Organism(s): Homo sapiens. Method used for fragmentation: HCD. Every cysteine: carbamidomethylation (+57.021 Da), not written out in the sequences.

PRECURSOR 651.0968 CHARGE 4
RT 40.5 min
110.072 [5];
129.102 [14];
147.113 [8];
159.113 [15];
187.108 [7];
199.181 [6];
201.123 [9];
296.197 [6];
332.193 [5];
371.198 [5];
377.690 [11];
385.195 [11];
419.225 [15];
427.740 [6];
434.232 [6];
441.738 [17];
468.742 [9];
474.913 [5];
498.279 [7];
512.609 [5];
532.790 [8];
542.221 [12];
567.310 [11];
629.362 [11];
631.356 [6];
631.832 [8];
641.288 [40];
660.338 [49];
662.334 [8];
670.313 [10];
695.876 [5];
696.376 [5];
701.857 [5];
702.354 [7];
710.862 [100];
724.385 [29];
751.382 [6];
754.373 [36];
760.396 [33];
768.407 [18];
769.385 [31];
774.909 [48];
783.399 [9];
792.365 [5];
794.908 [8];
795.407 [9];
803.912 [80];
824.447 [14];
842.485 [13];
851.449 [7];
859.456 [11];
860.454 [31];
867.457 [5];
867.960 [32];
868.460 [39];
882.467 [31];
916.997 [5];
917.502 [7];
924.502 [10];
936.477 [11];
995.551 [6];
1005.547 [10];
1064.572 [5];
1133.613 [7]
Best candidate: KHSSTEVLLSVTGEQYGRPISGQK
How sure: 0.99
Mods: none | Formula: C112H185N33O38 | Monoisotopic mass: 2600.3558 Da | Mass error: +0.9 ppm | Share of listed intensity explained: 60% | From protein: Stromal cell-derived factor 2 (SDF2, Q99470) | Protein positions: 151-174 | Organism: Homo sapiens | Order taken from the database: K1-E6, G17-R18, P19-I20, G22-Q23
What each peak is: [(110.072, "imm(H)"), (129.102, "y1-H2O"), (147.113, "y1"), (159.113, "internal-SV-CO"), (187.108, "internal-SV"), (201.123, "internal-LS"), (332.193, "y3"), (385.195, "b7 2+"), (419.225, "y4"), (441.738, "b8 2+"), (498.279, "b9 2+"), (532.790, "b10-H2O 2+"), (567.310, "y10 2+"), (629.362, "y6"), (631.832, "y11 2+"), (660.338, "y12 2+"), (670.313, "b6"), (701.857, "y13-H2O 2+"), (702.354, "y13-NH3 2+"), (710.862, "y13 2+"), (760.396, "y14 2+"), (769.385, "b7"), (794.908, "y15-H2O 2+"), (795.407, "y15-NH3 2+"), (803.912, "y15 2+"), (842.485, "y8"), (851.449, "y16-H2O 2+"), (860.454, "y16 2+"), (882.467, "b8"), (916.997, "y17 2+"), (917.502, "y17 2+ isotope"), (995.551, "b9"), (1005.547, "y9"), (1064.572, "b10-H2O"), (1133.613, "y10")]